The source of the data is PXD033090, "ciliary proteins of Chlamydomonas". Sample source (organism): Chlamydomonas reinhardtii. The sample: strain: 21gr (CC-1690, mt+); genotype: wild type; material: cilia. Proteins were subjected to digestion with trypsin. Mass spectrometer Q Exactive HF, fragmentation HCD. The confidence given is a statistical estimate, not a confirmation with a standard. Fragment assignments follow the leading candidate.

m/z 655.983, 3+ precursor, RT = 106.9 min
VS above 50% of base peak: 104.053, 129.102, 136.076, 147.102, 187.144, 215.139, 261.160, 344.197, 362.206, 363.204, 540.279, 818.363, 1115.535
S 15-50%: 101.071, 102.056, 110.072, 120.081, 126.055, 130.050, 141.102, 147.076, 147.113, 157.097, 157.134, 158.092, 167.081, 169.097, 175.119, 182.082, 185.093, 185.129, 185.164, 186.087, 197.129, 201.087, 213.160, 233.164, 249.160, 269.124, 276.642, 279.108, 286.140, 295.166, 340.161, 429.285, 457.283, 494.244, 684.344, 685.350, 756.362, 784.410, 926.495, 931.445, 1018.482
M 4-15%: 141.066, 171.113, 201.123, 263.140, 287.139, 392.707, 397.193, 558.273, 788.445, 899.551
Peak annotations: 104.053 is immonium M; 136.076 is immonium Y; 158.092 is a2; 175.119 is y1; 186.087 is b2; 269.124 is b3-H2O; 287.139 is b3; 340.161 is b4-H2O; 363.204 is internal APPP; 397.193 is internal PPAM; 494.244 is internal PPPAM; 540.279 is y4; 558.273 is y9^2; 756.362 is y13^2; 818.363 is y6; 931.445 is y7; 1018.482 is y8; 1115.535 is y9
Proposed peptide: NATAPPPAMPSIYDTTYR
Match confidence: confident
Elemental formula: C87H132N22O28S; Matched intensity: 33%; Source protein: Uncharacterized protein (CHLRE_12g545850v5, A8IY81); Protein positions: 162-179; Taxon: Chlamydomonas reinhardtii; Measured neutral mass: 1964.927 Da; Stretches of unproven order: N1-A2, A4-P5, P6-M9, Y13-D14, T15-Y17